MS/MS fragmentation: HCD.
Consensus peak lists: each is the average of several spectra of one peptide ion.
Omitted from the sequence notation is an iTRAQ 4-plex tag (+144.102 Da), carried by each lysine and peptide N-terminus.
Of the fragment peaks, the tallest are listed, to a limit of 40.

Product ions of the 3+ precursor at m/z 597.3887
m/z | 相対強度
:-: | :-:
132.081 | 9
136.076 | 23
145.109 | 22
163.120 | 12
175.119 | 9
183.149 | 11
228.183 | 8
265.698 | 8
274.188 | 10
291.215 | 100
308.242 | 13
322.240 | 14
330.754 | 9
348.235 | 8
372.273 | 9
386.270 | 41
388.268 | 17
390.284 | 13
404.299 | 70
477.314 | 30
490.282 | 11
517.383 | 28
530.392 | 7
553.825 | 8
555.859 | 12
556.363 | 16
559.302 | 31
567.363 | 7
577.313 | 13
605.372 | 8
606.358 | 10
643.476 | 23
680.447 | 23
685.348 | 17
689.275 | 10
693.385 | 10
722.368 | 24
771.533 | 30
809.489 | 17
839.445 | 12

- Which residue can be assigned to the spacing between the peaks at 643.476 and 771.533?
  The gap is 128.057, which matches glutamine (Q), residue mass 128.059.

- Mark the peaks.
  136.076 (immonium Y) | 145.109 (tag ion) | 265.698 (b2^2) | 274.188 (y1-NH3) | 291.215 (y1) | 322.240 (b3^2) | 386.270 (b4^2) | 404.299 (y2) | 517.383 (y3) | 530.392 (b2) | 555.859 (b7^2) | 643.476 (b3) | 680.447 (y4) | 771.533 (b4) | 809.489 (y5)

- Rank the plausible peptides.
  KIIQPLEYLLK [99%]

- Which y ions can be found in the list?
  y1, y2, y3, y4 and y5.

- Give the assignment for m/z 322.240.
  mz=322.240; ion=b3^2; description=the first 3 residues (KII), charge 2+

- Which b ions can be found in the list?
  b2, b3, b4 and b7.